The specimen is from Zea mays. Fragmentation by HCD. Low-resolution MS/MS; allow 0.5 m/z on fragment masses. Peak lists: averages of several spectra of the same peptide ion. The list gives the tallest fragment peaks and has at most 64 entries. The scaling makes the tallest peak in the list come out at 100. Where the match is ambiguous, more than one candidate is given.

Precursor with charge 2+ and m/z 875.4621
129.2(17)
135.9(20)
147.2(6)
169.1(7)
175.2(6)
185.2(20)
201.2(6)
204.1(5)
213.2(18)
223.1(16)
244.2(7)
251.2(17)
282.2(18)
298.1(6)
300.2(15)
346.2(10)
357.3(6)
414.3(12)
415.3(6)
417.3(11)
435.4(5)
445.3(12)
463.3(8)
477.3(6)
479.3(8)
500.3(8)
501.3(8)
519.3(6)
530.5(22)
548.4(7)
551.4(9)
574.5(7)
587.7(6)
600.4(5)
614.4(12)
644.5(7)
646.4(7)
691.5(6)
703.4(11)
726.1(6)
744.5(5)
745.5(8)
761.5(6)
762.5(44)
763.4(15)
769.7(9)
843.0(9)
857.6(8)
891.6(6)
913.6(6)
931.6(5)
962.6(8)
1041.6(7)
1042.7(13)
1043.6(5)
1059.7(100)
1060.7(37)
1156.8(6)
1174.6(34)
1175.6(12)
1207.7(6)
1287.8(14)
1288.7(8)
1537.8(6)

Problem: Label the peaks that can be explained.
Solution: [(1059.7, "y10"), (762.5, "y7"), (1060.7, "y10 isotope"), (1174.6, "y11"), (530.5, "y10²⁺"), (185.2, "a2"), (282.2, "b3-H2O"), (213.2, "b2"), (129.2, "y1-H2O"), (763.4, "y7 isotope"), (300.2, "b3"), (1287.8, "y12"), (1175.6, "y11 isotope"), (445.3, "b4-H2O"), (414.3, "y4"), (769.7, "y14²⁺"), (551.4, "y5"), (962.6, "y9"), (745.5, "y7-NH3"), (463.3, "b4"), (1288.7, "y12 isotope"), (644.5, "y12²⁺"), (1041.6, "y10-H2O"), (548.4, "a5"), (147.2, "y1"), (1537.8, "y14"), (357.3, "y3"), (891.6, "y8"), (691.5, "b6"), (726.1, "y13²⁺"), (744.5, "y7-H2O"), (435.4, "a4")]

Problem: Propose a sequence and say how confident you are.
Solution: VLSYLDPAEPNHGPLK [0.99]

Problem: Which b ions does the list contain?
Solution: b2, b3, b4 and b6.

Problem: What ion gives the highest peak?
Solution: The m/z 1059.7 peak is y10, meaning the last 10 residues (PAEPNHGPLK), charge 1+.

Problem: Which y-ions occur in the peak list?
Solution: y1, y3, y4, y5, y7, y8, y9, y10, y11, y12, y13 and y14.

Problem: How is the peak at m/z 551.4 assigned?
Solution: Peak m/z 551.4 -> y5: the last 5 residues (HGPLK), charge 1+.